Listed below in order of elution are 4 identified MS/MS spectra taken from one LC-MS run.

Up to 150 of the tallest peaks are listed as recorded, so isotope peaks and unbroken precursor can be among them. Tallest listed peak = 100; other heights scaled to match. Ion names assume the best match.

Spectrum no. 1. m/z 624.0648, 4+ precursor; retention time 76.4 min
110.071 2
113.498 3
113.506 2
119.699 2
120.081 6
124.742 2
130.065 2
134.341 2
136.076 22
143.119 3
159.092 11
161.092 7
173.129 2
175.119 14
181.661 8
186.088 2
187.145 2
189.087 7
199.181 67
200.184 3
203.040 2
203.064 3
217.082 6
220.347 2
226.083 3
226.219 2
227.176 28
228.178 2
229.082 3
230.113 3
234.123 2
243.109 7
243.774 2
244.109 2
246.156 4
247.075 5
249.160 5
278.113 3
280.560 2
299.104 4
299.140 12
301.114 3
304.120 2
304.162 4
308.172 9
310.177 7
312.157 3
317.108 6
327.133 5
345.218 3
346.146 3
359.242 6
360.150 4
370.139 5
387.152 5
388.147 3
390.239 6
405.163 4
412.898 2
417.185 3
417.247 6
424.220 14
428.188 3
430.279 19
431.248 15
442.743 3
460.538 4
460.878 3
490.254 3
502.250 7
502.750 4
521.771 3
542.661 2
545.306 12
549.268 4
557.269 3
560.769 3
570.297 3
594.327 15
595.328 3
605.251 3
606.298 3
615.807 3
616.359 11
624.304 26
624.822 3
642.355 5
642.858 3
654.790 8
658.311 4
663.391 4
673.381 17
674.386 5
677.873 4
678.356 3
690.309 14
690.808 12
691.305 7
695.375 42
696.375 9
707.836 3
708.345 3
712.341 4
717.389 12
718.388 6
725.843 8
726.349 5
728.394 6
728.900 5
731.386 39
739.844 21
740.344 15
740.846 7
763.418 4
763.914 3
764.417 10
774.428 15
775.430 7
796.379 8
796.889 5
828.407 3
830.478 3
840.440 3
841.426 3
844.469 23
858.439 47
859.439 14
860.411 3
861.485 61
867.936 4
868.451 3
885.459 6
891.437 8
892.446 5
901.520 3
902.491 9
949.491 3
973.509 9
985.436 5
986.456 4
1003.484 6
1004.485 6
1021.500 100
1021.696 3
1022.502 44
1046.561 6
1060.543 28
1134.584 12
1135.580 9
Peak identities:
110.07 → H immonium
143.12 → a_2
159.09 → W immonium
175.12 → y_1
246.16 → y_2
308.17 → b_3
359.24 → y_3
430.28 → y_4
442.74 → y_8-H2O++
460.54 → b_13+++
560.77 → b_10++
616.36 → y_5
673.38 → y_6
674.39 → y_6 M+1
678.36 → y_13-H2O++
690.31 → b_13++
690.81 → b_13++ M+1
691.31 → b_13++ M+2
712.34 → b_20+++
739.84 → b_14++
740.34 → b_14++ M+1
740.85 → b_14++ M+2
774.43 → y_7
775.43 → y_7 M+1
796.38 → b_15++
860.41 → b_16++
885.46 → y_8-NH3
902.49 → y_8
Candidates:
* AVHLKDDGM[+15.9949]HGSDVIQTGWALAR (99%)
Mods: oxidation on M9
Theoretical neutral mass: 2492.2230 Da
Error: +2.8 ppm
Protein's organism: Mycobacterium tuberculosis
Likely interfering peptide: ILYYTGINYK (2+, m/z 624.34): b_2 227.18, y_2 310.18, b_3 390.24, y_3 424.22, y_5 594.33, y_6 695.38, y_7 858.44, y_8 1021.50, y_9 1134.58

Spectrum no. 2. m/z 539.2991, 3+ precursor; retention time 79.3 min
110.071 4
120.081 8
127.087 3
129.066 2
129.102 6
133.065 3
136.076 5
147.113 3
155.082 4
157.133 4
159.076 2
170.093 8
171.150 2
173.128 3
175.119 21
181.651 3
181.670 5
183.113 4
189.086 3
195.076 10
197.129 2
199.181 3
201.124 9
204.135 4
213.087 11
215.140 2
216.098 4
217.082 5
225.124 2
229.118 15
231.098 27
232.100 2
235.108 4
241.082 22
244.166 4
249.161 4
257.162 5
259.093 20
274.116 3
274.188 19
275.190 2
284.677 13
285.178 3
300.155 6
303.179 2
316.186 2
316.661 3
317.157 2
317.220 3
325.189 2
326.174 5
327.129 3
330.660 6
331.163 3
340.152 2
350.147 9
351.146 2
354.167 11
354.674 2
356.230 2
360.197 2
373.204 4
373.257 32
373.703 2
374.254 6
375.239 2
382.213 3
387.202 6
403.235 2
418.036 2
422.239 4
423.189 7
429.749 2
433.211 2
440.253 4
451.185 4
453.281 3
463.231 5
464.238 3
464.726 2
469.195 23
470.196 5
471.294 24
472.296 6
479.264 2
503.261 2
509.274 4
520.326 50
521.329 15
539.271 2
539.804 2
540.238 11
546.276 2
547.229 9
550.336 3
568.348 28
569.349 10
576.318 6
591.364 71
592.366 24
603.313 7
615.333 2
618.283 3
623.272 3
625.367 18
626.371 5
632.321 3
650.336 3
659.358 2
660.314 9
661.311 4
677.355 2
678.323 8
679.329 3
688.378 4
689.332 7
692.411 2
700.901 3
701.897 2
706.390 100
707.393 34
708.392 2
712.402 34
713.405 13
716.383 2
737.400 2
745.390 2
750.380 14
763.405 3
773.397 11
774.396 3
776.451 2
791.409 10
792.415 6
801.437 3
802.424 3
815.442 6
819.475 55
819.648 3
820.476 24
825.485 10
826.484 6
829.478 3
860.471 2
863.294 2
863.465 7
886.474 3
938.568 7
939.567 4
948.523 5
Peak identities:
110.07 → H immonium
129.10 → y_1-H2O
147.11 → y_1
204.14 → y_2
216.10 → b_3
274.12 → b_6-H2O++
284.68 → y_6++
285.18 → y_6++ M+1
317.22 → y_3
325.19 → int. PGLG
330.66 → b_7-H2O++
331.16 → b_7-H2O++ M+1
350.15 → int. PDH
356.23 → y_4-H2O
387.20 → b_8-H2O++
422.24 → int. PPGLG
463.23 → int. PDHI
464.24 → int. PDHI M+1
471.29 → y_5
472.30 → y_5 M+1
479.26 → int. DHIL
547.23 → b_6-H2O
568.35 → y_6
569.35 → y_6 M+1
576.32 → int. PDHIL
625.37 → y_7
626.37 → y_7 M+1
650.34 → b_14++
660.31 → b_7-H2O
678.32 → b_7
679.33 → b_7 M+1
700.90 → y_14++
712.40 → y_8
713.41 → y_8 M+1
773.40 → b_8-H2O
774.40 → b_8-H2O M+1
791.41 → b_8
792.42 → b_8 M+1
825.49 → y_9
826.48 → y_9 M+1
886.47 → b_9-H2O
938.57 → y_10
939.57 → y_10 M+1
Candidates:
* GGTPDHILLSGPPGLGK (99%)
Mods: none
Theoretical neutral mass: 1614.8730 Da
Error: +1.6 ppm
Protein's organism: Mycobacterium tuberculosis
Likely interfering peptide: EELDAFVVR (2+, m/z 539.28): y_1 175.12, b_2 259.09, y_2 274.19, y_3 373.26, y_4 520.33, y_5 591.36, y_6 706.39, y_7 819.48, y_8 948.52

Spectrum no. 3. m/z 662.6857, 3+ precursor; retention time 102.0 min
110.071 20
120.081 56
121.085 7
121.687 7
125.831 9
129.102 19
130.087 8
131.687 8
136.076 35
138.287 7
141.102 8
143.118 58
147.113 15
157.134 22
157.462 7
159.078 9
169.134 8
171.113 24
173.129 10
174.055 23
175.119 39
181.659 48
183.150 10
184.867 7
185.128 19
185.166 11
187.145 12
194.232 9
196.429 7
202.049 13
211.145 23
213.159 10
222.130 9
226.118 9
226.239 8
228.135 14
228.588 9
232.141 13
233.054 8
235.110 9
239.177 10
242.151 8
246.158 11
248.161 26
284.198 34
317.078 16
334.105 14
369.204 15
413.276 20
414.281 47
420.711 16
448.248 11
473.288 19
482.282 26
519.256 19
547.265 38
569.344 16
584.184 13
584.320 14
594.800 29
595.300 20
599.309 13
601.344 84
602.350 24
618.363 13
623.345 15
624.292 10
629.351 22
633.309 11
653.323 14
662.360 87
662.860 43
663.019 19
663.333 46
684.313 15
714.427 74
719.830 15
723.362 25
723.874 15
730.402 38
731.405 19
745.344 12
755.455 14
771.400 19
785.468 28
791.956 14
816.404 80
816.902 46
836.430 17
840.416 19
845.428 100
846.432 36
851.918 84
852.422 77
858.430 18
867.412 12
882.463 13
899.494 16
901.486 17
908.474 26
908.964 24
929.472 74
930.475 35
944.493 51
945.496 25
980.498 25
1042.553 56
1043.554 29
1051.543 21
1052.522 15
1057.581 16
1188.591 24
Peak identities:
110.07 → H immonium
120.08 → F immonium
121.09 → F immonium M+1
175.12 → y_1
232.14 → y_2
284.20 → int. ALV
369.20 → y_3
420.71 → b_8-H2O++
482.28 → y_4
569.34 → b_5
629.35 → y_5
730.40 → y_6
731.41 → y_6 M+1
771.40 → b_7
840.42 → b_8-H2O
845.43 → y_7
846.43 → y_7 M+1
858.43 → b_8
929.47 → b_9
930.48 → b_9 M+1
944.49 → y_8
945.50 → y_8 M+1
1042.55 → b_10
1043.55 → b_10 M+1
1057.58 → y_9
Candidates:
* ARDLLSDSALVDTFLHGR (99%)
Mods: none
Theoretical neutral mass: 1985.0330 Da
Error: +1.1 ppm
Protein's organism: Mycobacterium tuberculosis

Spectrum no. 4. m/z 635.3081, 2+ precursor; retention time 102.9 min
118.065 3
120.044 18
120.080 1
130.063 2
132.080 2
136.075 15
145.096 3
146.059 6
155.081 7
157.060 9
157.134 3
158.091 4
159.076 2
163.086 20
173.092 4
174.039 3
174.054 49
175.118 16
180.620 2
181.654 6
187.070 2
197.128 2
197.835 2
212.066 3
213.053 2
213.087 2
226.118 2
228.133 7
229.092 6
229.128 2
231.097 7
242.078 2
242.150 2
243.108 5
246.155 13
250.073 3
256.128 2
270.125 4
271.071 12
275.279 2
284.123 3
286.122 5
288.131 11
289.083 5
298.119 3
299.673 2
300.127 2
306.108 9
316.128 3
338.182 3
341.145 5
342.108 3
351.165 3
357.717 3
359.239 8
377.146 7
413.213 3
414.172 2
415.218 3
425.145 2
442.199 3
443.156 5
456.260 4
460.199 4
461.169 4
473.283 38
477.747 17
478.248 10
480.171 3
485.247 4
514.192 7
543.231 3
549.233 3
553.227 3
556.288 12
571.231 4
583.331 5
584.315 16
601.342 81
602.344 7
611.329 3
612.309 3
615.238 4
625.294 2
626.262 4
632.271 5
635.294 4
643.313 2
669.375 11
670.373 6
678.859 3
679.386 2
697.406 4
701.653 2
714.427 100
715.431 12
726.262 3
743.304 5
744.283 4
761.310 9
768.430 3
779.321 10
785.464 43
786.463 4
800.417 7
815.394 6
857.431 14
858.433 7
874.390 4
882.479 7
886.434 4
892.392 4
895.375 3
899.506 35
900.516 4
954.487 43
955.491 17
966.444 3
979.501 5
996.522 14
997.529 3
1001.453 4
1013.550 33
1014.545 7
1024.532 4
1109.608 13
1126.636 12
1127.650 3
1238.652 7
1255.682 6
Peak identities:
120.08 → F immonium
136.08 → Y immonium
158.09 → y_1-NH3
175.12 → y_1
288.13 → a_2
298.12 → b_2-H2O
316.13 → b_2
338.18 → y_2
477.75 → y_8++
478.25 → y_8++ M+1
485.25 → y_3
556.29 → y_4
669.38 → y_5
670.37 → y_5 M+1
800.42 → y_6
857.43 → y_7
858.43 → y_7 M+1
954.49 → y_8
955.49 → y_8 M+1
Candidates:
* EWPGMLAFYR (99%)
Mods: none
Theoretical neutral mass: 1268.6012 Da
Error: +0.3 ppm
Protein's organism: Mycobacterium tuberculosis
Likely interfering peptide: WDATATELNNALQNLAR (3+, m/z 634.32): y_2 246.16, y_3 359.24, y_4 473.28, y_5 601.34, y_6 714.43, y_7 785.46, y_8 899.51, y_9 1013.55, y_10 1126.64

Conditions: The sample was sourced from Mycobacterium tuberculosis H37Rv. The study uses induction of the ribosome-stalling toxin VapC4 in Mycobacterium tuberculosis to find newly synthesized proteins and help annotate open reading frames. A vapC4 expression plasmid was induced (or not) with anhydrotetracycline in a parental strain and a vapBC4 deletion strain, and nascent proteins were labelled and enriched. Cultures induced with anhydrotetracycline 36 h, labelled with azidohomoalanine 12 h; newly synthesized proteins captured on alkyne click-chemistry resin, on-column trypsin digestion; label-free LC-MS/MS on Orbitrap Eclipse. Protein digestion was performed with trypsin. The peptides were measured on Orbitrap Eclipse.